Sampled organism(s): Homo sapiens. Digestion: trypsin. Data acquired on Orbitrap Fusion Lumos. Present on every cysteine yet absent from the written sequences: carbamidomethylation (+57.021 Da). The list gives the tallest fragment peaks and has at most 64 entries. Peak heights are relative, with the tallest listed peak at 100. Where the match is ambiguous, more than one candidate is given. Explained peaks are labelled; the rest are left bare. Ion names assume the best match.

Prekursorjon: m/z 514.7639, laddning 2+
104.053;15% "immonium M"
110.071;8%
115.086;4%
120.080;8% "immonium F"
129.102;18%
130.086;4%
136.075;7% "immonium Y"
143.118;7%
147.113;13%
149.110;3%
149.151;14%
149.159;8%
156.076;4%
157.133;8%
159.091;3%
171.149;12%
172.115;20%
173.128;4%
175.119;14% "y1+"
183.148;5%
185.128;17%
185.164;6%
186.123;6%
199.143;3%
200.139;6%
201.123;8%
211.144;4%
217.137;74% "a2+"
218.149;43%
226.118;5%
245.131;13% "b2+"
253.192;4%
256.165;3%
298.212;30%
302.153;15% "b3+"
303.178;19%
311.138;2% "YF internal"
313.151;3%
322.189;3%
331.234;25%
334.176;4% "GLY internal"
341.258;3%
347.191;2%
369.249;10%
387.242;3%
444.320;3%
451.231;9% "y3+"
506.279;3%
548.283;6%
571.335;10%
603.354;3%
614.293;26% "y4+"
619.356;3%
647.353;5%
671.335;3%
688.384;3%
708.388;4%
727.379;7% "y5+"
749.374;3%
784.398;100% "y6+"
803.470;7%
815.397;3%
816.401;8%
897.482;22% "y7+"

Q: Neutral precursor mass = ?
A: 1027.513 Da, from (m/z − 1.00728) × 2.

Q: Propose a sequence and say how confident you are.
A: {"MLGLYFER": "99%"}

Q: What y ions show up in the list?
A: y1, y3, y4, y5, y6 and y7.

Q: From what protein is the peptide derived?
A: Monocarboxylate transporter 3 (SLC16A8, O95907), residues 133 to 140.

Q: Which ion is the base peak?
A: That's y6+ at m/z 784.398, in other words the last 6 residues (GLYFER), charge 1+.